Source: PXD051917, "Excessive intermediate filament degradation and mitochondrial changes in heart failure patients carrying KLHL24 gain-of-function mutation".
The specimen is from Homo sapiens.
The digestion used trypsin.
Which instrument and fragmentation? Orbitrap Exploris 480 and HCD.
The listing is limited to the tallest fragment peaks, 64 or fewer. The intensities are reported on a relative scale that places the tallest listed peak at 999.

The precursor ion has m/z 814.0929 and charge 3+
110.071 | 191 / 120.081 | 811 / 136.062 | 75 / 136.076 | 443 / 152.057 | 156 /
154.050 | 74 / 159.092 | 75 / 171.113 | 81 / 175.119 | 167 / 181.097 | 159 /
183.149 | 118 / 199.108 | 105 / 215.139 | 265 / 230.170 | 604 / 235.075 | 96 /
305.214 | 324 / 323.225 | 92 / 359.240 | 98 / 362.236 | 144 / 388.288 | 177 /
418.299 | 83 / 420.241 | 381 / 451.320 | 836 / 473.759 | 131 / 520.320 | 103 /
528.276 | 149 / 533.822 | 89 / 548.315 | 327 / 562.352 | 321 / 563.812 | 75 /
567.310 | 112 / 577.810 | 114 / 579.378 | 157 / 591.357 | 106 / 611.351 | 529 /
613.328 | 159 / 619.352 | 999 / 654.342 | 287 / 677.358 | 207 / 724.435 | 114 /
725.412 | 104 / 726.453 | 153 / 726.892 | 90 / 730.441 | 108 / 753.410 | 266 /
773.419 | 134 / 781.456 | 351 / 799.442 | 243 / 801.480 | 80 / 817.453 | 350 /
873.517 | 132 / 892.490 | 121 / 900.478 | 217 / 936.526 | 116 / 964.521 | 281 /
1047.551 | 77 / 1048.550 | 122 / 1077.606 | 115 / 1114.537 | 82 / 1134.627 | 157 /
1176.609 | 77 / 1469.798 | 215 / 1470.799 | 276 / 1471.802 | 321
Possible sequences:
#1 [TMTpro]-GWAPTFLGYSM[Oxidation]QGLC[Carbamidomethyl]K[TMTpro], probability 99%
Elemental formula: C99[13C]14H172N22[15N]4O29S2
Precursor mass error: -0.3 ppm
Bonds covered: 11 of 15
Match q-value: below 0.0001
From protein: Solute carrier family 25 member 3 (SLC25A3, Q00325)
Residues: 122-137
Species: Homo sapiens
Measured neutral mass: 2439.257 Da
Marked peaks:
110.071 | 191 (none) / 120.081 | 811 (imm. F) / 136.062 | 75 (none) / 136.076 | 443 (imm. Y) / 152.057 | 156 (none) /
154.050 | 74 (none) / 159.092 | 75 (imm. W) / 171.113 | 81 (internal LG) / 175.119 | 167 (none) / 181.097 | 159 (internal PT-18) /
183.149 | 118 (none) / 199.108 | 105 (internal PT) / 215.139 | 265 (none) / 230.170 | 604 (none) / 235.075 | 96 (internal SM[Oxidation]) /
305.214 | 324 (intact tag) / 323.225 | 92 (none) / 359.240 | 98 (none) / 362.236 | 144 (b1) / 388.288 | 177 (none) /
418.299 | 83 (none) / 420.241 | 381 (none) / 451.320 | 836 (y1) / 473.759 | 131 (none) / 520.320 | 103 (a2) /
528.276 | 149 (none) / 533.822 | 89 (none) / 548.315 | 327 (b2) / 562.352 | 321 (none) / 563.812 | 75 (none) /
567.310 | 112 (none) / 577.810 | 114 (none) / 579.378 | 157 (none) / 591.357 | 106 (a3) / 611.351 | 529 (y2) /
613.328 | 159 (none) / 619.352 | 999 (b3) / 654.342 | 287 (none) / 677.358 | 207 (none) / 724.435 | 114 (y3) /
725.412 | 104 (none) / 726.453 | 153 (none) / 726.892 | 90 (none) / 730.441 | 108 (none) / 753.410 | 266 (none) /
773.419 | 134 (none) / 781.456 | 351 (y4) / 799.442 | 243 (b5-18) / 801.480 | 80 (none) / 817.453 | 350 (b5) /
873.517 | 132 (none) / 892.490 | 121 (y5-17) / 900.478 | 217 (none) / 936.526 | 116 (a6) / 964.521 | 281 (b6) /
1047.551 | 77 (none) / 1048.550 | 122 (none) / 1077.606 | 115 (b7) / 1114.537 | 82 (none) / 1134.627 | 157 (b8) /
1176.609 | 77 (none) / 1469.798 | 215 (none) / 1470.799 | 276 (none) / 1471.802 | 321 (none)
Probably mixed in: [TMTpro]-DFSVFFQK[TMTpro], 2+, precursor 813.46. Ions: b2 (567.310), y2 (579.378), b3 (654.342), b4 (753.410), y4 (873.517), b5 (900.478), b6 (1047.551)